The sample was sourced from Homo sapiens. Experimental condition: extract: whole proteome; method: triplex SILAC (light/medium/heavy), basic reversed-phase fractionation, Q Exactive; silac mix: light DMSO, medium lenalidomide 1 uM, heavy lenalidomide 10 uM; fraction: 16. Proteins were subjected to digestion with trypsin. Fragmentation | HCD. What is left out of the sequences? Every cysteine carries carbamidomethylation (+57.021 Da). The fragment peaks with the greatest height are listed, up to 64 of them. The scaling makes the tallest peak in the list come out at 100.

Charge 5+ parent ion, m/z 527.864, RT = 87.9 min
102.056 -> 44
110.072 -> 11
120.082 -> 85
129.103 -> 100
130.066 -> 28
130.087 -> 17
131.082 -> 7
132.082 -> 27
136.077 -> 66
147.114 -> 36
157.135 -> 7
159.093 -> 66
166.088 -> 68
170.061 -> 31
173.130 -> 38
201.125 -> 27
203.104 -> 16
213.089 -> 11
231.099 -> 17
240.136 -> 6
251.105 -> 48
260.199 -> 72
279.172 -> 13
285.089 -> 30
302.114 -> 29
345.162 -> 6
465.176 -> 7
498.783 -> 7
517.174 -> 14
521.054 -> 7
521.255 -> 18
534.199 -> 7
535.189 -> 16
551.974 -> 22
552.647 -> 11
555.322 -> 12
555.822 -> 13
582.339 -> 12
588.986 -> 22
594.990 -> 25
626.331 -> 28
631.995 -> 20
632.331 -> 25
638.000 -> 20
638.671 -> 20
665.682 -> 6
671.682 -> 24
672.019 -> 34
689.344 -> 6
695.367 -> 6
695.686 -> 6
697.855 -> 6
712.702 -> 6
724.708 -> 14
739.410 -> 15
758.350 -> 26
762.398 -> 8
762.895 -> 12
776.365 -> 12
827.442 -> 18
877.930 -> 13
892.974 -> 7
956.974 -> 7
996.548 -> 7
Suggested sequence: WDYSATEEGMKEVLEKLNHDLK (99%)
Modified residues: none
Chemical formula: C116H179N29O39S
Share of listed intensity explained: 48%
Neutral mass: 2634.284 Da
Peaks accounted for: immonium E 102.056, immonium H 110.072, y1-H2O 129.103, y1-NH3 130.087, immonium Y 136.077, y1 147.114, immonium W 159.093, y2 260.199, b2 302.114, b3 465.176, y8++ 498.783, b4-H2O 534.199, y14+++ 551.974, y9++ 555.322, y9++ isotope 555.822, y15+++ 594.990, y5 626.331, y16+++ 638.000, y17+++ 671.682, y17+++ isotope 672.019, y18+++ 695.367, y6 739.410, y14++ 827.442, y8 996.548